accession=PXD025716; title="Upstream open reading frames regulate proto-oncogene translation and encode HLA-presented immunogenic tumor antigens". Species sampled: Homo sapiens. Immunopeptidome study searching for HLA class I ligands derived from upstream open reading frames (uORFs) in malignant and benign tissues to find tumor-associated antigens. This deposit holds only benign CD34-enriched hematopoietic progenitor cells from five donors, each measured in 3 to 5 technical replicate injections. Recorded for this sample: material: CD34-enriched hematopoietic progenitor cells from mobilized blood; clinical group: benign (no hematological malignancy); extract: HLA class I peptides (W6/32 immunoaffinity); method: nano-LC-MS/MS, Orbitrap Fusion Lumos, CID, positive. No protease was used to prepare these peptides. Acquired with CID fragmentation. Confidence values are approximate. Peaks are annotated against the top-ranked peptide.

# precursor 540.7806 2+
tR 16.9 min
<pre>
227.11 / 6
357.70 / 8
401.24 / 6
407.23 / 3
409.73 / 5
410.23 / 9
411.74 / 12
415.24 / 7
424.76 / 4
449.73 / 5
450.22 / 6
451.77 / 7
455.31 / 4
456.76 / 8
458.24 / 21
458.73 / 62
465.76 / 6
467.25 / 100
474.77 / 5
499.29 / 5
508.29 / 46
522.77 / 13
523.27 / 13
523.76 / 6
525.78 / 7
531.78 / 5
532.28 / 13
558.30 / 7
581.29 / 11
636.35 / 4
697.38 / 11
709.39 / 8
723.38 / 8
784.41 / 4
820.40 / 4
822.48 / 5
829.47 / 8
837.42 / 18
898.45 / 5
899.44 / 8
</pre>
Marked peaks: y4+ 523.27 | y5+ 636.35 | y6+ 723.38 | y7+ 837.42 | b5+ 558.30 | b6++ 357.70 | b8++ 458.24 | y7-NH3+ 820.40 | b2-NH3+ 227.11 | b6-NH3+ 697.38 | b7-NH3+ 784.41 | b8-NH3+ 898.45 | b8-NH3++ 449.73 | p-H2O++ 531.78
Call: SRNSLRSNF (confidence 99%)
Formula: C44H73N17O15 | Backbone bonds with an ion: 6 of 8 | Protein: E3 ubiquitin-protein ligase MARCHF7 (MARCHF7, Q9H992) | Position in protein: 218-226 | Organism: Homo sapiens | Measured neutral mass: 1079.547 Da